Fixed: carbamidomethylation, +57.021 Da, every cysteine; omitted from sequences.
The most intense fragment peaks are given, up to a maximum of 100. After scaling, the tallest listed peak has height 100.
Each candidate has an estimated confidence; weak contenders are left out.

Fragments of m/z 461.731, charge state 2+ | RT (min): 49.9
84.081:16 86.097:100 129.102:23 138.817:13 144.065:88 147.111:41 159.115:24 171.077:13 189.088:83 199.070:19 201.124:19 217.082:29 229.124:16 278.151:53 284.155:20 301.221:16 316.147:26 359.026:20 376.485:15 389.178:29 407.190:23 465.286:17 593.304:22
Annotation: {"147.111": "y1", "278.151": "y2", "407.190": "y3", "593.304": "y5", "217.082": "b2", "129.102": "y1-H2O", "389.178": "y3-H2O", "199.070": "b2-H2O", "189.088": "a2", "201.124": "LS internal", "316.147": "SVE internal", "84.081": "immonium K-NH3", "86.097": "immonium L/I"}
Interpretation: DTLSVEMK, secure, 99%
Modified residues: none | Matched intensity: 67% | Backbone bonds with an ion: 5 of 7

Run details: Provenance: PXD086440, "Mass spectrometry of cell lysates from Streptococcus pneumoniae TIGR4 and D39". The study covers Streptococcus pneumoniae TIGR4 and Streptococcus pneumoniae D39. Digestion: trypsin. What were the spectra measured on? Q Exactive HF.